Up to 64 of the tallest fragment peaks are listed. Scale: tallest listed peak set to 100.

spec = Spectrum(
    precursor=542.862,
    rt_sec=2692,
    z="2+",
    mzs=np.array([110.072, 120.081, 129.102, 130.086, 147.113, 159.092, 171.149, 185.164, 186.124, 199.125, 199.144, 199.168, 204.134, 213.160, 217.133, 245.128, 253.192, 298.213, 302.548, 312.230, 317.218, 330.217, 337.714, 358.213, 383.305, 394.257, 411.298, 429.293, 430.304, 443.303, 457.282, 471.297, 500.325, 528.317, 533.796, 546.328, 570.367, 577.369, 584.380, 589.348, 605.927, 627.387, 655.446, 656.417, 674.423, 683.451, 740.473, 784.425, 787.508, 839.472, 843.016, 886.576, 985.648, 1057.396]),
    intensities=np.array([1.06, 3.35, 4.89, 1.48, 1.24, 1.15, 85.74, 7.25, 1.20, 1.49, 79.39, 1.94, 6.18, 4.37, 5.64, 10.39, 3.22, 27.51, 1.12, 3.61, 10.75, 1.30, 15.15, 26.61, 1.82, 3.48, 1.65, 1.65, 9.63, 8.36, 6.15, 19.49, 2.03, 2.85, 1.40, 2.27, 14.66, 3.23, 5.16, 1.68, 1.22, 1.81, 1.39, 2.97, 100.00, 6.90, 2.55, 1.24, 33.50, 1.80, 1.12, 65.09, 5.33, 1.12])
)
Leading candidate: VVVLPFLIGK (99%)
PTMs: none
Chemical formula: C55H93N11O11
Calculated monoisotopic mass: 1083.7056 Da
Matched intensity: 89%
Cleavages seen: 9 of 9
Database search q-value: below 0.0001
Source protein: Cobalamin biosynthesis protein CbiX (Amuc_0675, B2UPX7)
Residues: 174-183
Organism: Akkermansia muciniphila
Measured neutral mass: 1083.709 Da
Labelled peaks: 120.081 [immonium F], 129.102 [y1-H2O], 130.086 [y1-NH3], 147.113 [y1], 171.149 [a2], 185.164 [int VL-CO], 186.124 [y2-H2O], 199.144 [b2], 204.134 [y2], 213.160 [int VL], 217.133 [int PF-CO], 245.128 [int PF], 298.213 [b3], 312.230 [int VVL], 317.218 [y3], 337.714 [y6^2], 358.213 [int LPF], 383.305 [a4], 394.257 [y7^2], 411.298 [b4], 430.304 [y4], 457.282 [int VLPF], 471.297 [int LPFL], 528.317 [int PFLIG], 577.369 [y5], 674.423 [y6], 787.508 [y7], 886.576 [y8], 985.648 [y9]

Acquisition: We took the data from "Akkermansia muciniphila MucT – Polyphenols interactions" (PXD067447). The sample derives from Akkermansia muciniphila ATCC BAA-835. Conditions of this sample: strain: MucT (ATCC BAA-835); material: cells; medium: basal medium; treatment: vehicle control; time: 12 h. For digestion, trypsin was used. Which instrument and fragmentation? Orbitrap Exploris 480 and HCD.